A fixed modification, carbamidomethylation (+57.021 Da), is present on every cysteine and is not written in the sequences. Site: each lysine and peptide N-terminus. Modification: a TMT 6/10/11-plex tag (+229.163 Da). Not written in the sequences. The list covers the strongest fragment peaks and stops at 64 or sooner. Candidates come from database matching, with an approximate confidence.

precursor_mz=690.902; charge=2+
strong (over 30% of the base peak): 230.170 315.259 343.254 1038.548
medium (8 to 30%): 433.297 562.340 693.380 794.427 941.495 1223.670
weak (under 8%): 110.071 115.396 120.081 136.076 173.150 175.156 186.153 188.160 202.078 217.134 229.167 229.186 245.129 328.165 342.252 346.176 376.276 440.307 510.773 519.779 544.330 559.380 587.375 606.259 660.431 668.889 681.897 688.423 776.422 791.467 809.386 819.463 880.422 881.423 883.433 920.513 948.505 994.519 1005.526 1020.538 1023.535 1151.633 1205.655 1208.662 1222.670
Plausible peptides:
#1 LPFTMEGK	99%
Mods: only the fixed ones | Molecular formula: C58[13C]8H107N11[15N]2O16S | Intensity explained: 85% | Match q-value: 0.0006 | Measured neutral mass: 1379.789 Da | Residues the ladder does not order: none
Ions assigned: {"120.081": "imm(F)", "217.134": "internal PF-CO", "230.170": "intact tag", "245.129": "internal PF", "315.259": "a(1)", "328.165": "internal PFT-H2O", "343.254": "b(1)", "346.176": "internal PFT", "376.276": "y(1)", "433.297": "y(2)", "440.307": "b(2)", "510.773": "y(7)-H2O²⁺", "519.779": "y(7)²⁺", "544.330": "y(3)-H2O", "559.380": "a(3)", "562.340": "y(3)", "587.375": "b(3)", "606.259": "internal PFTME", "660.431": "a(4)", "681.897": "p-H2O²⁺", "688.423": "b(4)", "693.380": "y(4)", "776.422": "y(5)-H2O", "791.467": "a(5)", "794.427": "y(5)", "819.463": "b(5)", "920.513": "a(6)", "941.495": "y(6)", "948.505": "b(6)", "1005.526": "b(7)", "1020.538": "y(7)-H2O", "1038.548": "y(7)"}

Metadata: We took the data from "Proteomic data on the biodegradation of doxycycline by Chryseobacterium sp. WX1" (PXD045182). organism=Chryseobacterium sp. P567. The protease used was trypsin. Data were collected with HCD fragmentation on Orbitrap Exploris 480.